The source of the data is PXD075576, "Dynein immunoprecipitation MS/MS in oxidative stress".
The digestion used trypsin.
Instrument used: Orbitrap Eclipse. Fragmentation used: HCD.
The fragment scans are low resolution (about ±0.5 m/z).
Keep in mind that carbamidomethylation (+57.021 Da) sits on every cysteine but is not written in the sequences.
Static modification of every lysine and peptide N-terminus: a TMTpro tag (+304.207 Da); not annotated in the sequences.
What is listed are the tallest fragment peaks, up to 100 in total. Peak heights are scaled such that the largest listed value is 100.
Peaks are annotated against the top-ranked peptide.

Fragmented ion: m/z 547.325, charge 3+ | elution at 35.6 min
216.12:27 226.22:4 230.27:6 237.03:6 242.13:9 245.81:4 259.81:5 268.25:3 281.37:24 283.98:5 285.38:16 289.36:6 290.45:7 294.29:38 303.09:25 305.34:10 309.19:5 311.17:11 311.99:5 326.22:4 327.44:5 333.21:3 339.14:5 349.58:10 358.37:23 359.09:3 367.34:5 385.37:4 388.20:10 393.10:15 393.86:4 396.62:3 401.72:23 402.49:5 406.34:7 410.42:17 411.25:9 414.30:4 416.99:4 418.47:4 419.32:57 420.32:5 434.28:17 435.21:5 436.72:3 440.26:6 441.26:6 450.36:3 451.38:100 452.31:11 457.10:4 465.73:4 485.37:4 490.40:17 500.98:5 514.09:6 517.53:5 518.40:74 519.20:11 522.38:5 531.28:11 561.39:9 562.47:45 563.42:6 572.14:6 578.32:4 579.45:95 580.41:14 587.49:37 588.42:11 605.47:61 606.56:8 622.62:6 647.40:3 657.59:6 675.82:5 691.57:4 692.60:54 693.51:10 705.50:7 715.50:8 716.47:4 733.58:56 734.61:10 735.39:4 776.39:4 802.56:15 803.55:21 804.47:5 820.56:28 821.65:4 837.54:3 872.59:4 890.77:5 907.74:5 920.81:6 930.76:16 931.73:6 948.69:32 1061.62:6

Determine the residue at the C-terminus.
Lysine, symbol K.

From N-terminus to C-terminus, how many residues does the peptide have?
Peptide length = 9 residues.

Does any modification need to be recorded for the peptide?
Modifications to report: none.

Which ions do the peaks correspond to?
- y1, 451.38
- y2, 579.45
- y3, 692.60
- b1, 419.32
- b3, 605.47
- b4, 733.58
- b4++, 367.34
- b6, 948.69
- b7, 1061.62
- b7++, 531.28
- b3-H2O, 587.49
- b4-H2O, 715.50
- b4-H2O++, 358.37
- b5-H2O, 802.56
- a2, 490.40
- b2 or y6++, 518.40
- y4-NH3 or b5-NH3, 803.55
- y4 or b5, 820.56
- b1 13C, 420.32
- y1 13C, 452.31
- y2 13C, 580.41
- b3 13C, 606.56
- y3 13C, 693.51
- b4 13C, 734.61

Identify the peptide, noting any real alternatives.
NVSQSQLQK [almost certain, 99%]

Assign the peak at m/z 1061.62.
The peak at m/z 1061.62 is b7: the first 7 residues (NVSQSQL), charge 1+.

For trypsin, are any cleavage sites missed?
None present.

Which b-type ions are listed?
b1, b3, b4, b6 and b7.

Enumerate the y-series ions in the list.
y1, y2 and y3.